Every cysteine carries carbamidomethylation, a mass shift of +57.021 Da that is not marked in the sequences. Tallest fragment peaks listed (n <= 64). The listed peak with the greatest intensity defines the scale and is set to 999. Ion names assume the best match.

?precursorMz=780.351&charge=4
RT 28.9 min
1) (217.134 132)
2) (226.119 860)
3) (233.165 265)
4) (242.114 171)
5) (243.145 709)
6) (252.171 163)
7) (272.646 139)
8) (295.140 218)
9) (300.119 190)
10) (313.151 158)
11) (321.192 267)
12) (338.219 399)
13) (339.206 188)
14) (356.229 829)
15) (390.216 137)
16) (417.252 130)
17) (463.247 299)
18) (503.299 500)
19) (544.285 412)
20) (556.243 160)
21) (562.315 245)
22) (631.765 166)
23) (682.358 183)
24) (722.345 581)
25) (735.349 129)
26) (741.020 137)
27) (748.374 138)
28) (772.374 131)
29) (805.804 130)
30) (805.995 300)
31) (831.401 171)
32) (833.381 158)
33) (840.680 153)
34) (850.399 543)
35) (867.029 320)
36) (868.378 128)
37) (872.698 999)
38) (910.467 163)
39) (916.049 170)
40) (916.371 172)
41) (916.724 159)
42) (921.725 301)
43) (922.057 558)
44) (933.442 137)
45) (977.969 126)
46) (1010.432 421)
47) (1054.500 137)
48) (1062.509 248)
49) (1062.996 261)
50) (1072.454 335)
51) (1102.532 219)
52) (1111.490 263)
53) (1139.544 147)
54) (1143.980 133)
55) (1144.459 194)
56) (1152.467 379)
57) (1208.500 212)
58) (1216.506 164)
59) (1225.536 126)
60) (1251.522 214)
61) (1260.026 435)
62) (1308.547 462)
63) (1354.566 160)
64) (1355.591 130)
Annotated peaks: b2-NH3 at 226.12; b2 at 243.15; int PSQ-H2O at 295.14; int PSQ at 313.15; b3-H2O at 338.22; b3-NH3 at 339.21; b3 at 356.23; y3 at 463.25; b4 at 503.30; y8²⁺ at 556.24; y4 at 562.32; y5 at 722.35; y6-NH3 at 833.38; y6 at 850.40; y21³⁺ at 872.70; y22³⁺ at 921.73; y22³⁺+i at 922.06; y7 at 1010.43; y17²⁺ at 1072.45; y8 at 1111.49; y18²⁺ at 1152.47; y9-NH3 at 1208.50; y19²⁺ at 1216.51; y9 at 1225.54; y20-NH3²⁺ at 1251.52; y20²⁺ at 1260.03; y21²⁺ at 1308.55; y10 at 1354.57
Top candidate: NKLFPSQCGANREFDENTCQCVCKR (very strong, 99%)
PTMs: only the fixed ones; Elemental formula: C126H200N42O43S4; Calculated monoisotopic mass: 3117.3637 Da; From protein: Vascular endothelial growth factor C (VEGFC, P49767); Taxon: Homo sapiens; Residues the ladder does not order: N1-K2, G9-D15, C23-R25

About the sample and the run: The sample was obtained from Homo sapiens. Sample details: strain: primary adipose-derived stem cells; medium: StemPro E8 serum- and albumin-free medium; time: 24 h preconditioning; method: nanoUPLC C18 reversed phase, Q Exactive Plus, positive mode, label-free. Proteins were proteolysed with trypsin. Precursor fragmentation: HCD.